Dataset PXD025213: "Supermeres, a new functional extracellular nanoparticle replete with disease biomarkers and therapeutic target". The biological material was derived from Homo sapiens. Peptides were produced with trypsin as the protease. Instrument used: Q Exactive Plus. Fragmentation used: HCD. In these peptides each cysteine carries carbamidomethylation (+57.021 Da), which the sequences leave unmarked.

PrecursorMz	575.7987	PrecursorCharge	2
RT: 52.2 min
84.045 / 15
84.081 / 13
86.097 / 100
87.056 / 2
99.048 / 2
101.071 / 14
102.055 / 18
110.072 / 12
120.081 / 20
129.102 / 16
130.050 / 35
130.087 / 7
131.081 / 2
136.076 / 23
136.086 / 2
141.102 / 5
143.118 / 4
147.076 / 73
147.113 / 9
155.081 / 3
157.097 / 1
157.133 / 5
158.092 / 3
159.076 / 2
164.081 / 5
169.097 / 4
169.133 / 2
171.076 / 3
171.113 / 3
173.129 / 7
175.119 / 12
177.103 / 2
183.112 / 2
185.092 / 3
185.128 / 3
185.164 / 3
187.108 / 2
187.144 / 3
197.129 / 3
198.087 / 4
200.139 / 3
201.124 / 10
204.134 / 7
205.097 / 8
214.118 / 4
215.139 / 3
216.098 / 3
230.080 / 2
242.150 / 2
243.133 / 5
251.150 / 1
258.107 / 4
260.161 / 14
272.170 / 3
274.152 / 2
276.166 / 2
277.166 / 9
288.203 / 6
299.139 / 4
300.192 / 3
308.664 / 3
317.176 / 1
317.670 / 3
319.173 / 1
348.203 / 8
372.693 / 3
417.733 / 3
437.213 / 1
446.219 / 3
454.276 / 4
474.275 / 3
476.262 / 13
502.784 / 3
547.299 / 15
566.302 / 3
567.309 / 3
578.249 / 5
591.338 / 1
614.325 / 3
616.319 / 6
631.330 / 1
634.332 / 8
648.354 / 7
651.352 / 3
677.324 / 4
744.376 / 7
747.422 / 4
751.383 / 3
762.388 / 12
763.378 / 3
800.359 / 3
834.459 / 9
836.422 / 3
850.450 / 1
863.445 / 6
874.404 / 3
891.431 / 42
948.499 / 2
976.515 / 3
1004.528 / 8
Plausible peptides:
1. [+26.0157]-HLAQASQELQ (confidence 0.85)
Mods: an acetaldehyde adduct on the N-terminus | Mass error: +4.4 ppm | Bonds covered: 9 of 9 | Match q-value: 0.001 | Source protein: Proprotein convertase subtilisin/kexin type 9 (PCSK9, Q8NBP7) | Position in protein: 683-692 | Protein's organism: Homo sapiens | Order not fixed by the main ion series: none
Peaks accounted for:
- 84.045: immonium E-H2O
- 86.097: immonium L/I
- 101.071: immonium Q
- 102.055: immonium E
- 110.072: immonium H
- 130.050: y1-NH3
- 131.081: AS-CO internal
- 136.086: a1
- 147.076: y1
- 157.133: LA-CO internal
- 159.076: AS internal
- 164.081: b1
- 185.128: LA internal
- 198.087: SQ-H2O internal
- 216.098: SQ internal
- 242.150: y2-H2O
- 243.133: y2-NH3
- 258.107: QE internal
- 260.161: y2
- 274.152: b5++
- 277.166: b2
- 308.664: b6-H2O++
- 317.670: b6++
- 348.203: b3
- 372.693: b7-H2O++
- 437.213: b8-H2O++
- 446.219: b8++
- 476.262: b4
- 547.299: b5
- 616.319: b6-H2O
- 634.332: b6
- 744.376: b7-H2O
- 762.388: b7
- 874.404: b8-NH3
- 891.431: b8